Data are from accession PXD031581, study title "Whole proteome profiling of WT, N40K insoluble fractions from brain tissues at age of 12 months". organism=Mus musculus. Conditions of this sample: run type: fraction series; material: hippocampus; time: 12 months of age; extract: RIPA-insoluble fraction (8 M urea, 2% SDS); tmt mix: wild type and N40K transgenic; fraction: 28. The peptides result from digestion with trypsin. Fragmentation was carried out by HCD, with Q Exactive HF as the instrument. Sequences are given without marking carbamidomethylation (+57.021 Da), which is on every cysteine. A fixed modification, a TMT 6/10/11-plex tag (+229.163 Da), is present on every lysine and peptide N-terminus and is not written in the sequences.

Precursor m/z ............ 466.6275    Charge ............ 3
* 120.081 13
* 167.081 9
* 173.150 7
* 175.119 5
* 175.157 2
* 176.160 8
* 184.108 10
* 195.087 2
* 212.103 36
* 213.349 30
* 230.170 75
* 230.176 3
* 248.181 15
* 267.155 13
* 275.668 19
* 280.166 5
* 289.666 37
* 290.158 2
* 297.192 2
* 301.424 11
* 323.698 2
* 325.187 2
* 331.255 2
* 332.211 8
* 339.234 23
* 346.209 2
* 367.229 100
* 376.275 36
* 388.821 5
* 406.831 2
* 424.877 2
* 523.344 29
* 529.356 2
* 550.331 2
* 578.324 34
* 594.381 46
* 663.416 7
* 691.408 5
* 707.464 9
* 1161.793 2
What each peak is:
| m/z | ion |
|---|---|
| 120.081 | imm(F) |
| 184.108 | int PN-CO |
| 212.103 | int PN |
| 230.170 | tag ion |
| 289.666 | b3^2+ |
| 325.187 | int PNI |
| 339.234 | a1 |
| 346.209 | b4^2+ |
| 367.229 | b1 |
| 376.275 | y1 |
| 523.344 | y2 |
| 550.331 | a3 |
| 578.324 | b3 |
| 594.381 | y3 |
| 663.416 | a4 |
| 691.408 | b4 |
| 707.464 | y4 |
Best candidate: HPNIIAFK [firm]
Modified residues: only the fixed ones
Bond coverage: 6 of 7
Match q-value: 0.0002
Organism: Mus musculus